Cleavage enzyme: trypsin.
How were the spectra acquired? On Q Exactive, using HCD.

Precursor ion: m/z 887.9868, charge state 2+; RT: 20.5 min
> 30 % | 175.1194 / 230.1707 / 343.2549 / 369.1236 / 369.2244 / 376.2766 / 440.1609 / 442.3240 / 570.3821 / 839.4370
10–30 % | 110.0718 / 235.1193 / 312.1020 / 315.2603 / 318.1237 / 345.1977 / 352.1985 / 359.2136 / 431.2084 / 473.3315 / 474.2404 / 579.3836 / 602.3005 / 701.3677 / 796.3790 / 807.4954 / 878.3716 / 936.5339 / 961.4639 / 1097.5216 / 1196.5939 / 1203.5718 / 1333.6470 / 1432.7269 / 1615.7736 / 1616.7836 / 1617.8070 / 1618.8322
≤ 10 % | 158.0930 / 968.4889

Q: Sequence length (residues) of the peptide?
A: A total of 13 residues.

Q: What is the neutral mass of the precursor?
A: 1773.959 Da, i.e. (m/z − 1.00728) × 2.

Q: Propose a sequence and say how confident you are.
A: [TMT6plex]-LVHVEEPHTETVR [99%]

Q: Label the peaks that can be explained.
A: whole tag 230.1707, y1 175.1194, b1 343.2549, b2 442.3240, y7 839.4370, y11 1333.6470, b3 579.3836, immonium H 110.0718, a1 315.2603, y10 1196.5939, y9 1097.5216, b6 936.5339, b5 807.4954, y12 1432.7269, y1-NH3 158.0930, y8 968.4889